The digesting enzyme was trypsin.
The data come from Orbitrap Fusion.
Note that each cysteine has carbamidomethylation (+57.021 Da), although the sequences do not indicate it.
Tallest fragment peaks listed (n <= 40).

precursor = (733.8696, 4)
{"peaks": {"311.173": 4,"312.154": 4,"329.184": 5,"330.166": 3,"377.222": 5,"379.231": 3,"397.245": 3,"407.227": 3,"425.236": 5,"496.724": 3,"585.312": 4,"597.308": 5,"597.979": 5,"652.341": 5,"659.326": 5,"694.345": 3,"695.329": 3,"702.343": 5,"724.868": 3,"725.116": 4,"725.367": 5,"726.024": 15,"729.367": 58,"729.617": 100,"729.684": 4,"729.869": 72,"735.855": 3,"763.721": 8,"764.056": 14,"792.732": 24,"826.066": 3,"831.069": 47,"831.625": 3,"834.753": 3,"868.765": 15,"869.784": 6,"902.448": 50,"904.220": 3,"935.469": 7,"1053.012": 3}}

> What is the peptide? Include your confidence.
- QVTIDSLAEADRVFSMLMGDEVPPRR 99%

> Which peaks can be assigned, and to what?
[(377.222, "y6^2"), (585.312, "y10^2"), (694.345, "y12^2"), (597.308, "y15^3"), (659.326, "y17^3"), (1053.012, "y18^2"), (702.343, "y18^3"), (726.024, "y19^3"), (763.721, "y20^3"), (792.732, "y21^3"), (831.069, "y22^3"), (868.765, "y23^3"), (902.448, "y24^3"), (935.469, "y25^3"), (329.184, "b3"), (311.173, "b3-H2O"), (312.154, "b3-NH3"), (425.236, "b4-NH3"), (729.367, "prec-H2O^4"), (729.617, "prec-NH3^4"), (330.166, "internal TID"), (729.869, "prec-NH3^4 isotope"), (764.056, "y20^3 isotope")]

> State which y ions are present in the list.
y6, y10, y12, y15, y17, y18, y19, y20, y21, y22, y23, y24 and y25.

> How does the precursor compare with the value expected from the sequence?
From the calculated m/z, 733.8718, an error of -3.1 ppm follows.

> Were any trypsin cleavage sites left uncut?
The sequence shows 2: after R12 and R25.

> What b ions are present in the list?
b3.